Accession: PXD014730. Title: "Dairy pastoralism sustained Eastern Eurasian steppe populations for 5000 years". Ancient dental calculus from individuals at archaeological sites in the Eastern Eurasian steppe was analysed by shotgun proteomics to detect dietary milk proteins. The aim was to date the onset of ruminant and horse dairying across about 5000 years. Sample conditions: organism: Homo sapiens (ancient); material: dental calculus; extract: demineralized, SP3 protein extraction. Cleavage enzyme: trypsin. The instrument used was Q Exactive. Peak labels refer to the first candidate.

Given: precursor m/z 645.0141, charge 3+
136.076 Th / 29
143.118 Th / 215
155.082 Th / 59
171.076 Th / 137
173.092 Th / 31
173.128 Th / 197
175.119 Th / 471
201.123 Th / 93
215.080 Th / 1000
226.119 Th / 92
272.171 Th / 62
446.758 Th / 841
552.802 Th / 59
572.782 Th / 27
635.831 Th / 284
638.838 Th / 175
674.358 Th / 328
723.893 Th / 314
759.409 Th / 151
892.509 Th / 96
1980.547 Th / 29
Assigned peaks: [(175.119, "y1 +R"), (272.171, "y2 +P"), (892.509, "y8"), (446.758, "y8^2"), (552.802, "y10^2 +PD"), (638.838, "y12^2 +TA"), (674.358, "y13^2 +A"), (723.893, "y14^2 +V"), (759.409, "y15^2 +A"), (201.123, "b2 +VT"), (173.128, "a2"), (155.082, "internal-AT-18"), (173.092, "internal-AT")]
Assignment: VTSQAVATAPDQAPAPRPR
Match confidence: 99%
Theoretical neutral mass: 1932.0177 Da; Mass error: +1.4 ppm; Matched intensity: 61%; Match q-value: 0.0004; Measured neutral mass: 1932.020 Da